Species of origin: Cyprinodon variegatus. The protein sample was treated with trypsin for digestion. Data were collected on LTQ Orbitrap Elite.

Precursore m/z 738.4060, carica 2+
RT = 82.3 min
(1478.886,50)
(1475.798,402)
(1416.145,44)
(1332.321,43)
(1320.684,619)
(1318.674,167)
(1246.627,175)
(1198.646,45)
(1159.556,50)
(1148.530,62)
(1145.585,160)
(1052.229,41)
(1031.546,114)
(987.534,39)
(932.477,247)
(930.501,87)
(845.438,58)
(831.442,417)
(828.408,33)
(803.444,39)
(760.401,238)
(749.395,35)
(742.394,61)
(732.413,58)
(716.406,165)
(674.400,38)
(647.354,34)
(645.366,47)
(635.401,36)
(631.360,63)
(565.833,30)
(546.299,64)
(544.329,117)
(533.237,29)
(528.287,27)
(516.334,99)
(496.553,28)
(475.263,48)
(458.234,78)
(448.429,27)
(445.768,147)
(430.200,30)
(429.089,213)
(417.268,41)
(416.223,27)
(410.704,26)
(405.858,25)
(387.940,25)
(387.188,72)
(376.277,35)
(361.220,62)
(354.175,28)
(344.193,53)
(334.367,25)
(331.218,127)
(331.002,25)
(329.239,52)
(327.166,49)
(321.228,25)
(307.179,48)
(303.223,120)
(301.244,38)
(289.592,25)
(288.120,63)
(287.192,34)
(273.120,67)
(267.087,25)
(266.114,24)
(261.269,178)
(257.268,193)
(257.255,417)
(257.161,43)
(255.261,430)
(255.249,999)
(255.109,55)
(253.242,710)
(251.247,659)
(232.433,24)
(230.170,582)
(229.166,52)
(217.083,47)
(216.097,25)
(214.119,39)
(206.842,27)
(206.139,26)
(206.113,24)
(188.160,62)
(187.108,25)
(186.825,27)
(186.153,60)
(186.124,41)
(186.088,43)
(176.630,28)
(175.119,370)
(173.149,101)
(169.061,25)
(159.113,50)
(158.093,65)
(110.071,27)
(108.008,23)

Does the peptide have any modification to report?
Yes - a TMT 6/10/11-plex tag on the N-terminus.

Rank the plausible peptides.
{"(+229.16)-TNVSEAVANSVR": "99%"}

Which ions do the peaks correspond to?
y1 at 175.12; y3 at 361.22; y4 at 475.26; y5 at 546.30; y6 at 645.37; y7 at 716.41; y8 at 845.44; y9 at 932.48; y10 at 1031.55; y11 at 1145.59; b1 at 331.22; b3 at 544.33; b4 at 631.36; b5 at 760.40; b6 at 831.44; b7 at 930.50; y1-NH3 at 158.09; y2-NH3 at 257.16; y3-NH3 at 344.19; y4-NH3 at 458.23; y5-H2O at 528.29; b5-H2O at 742.39; a1 at 303.22; a2 at 417.27; a3 at 516.33; a5 at 732.41; a6 at 803.44; precursor at 1475.80; int ANS-H2O at 255.11; int ANS at 273.12; int SEA at 288.12; int VSEA at 387.19; intact tag at 230.17

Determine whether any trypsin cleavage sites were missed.
No missed cleavages.

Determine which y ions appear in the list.
y1, y3, y4, y5, y6, y7, y8, y9, y10 and y11.

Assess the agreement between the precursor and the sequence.
Error +2.2 ppm vs. calculated m/z 738.4044.

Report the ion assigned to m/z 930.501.
The peak at m/z 930.501 is b7: the first 7 residues (TNVSEAV), charge 1+.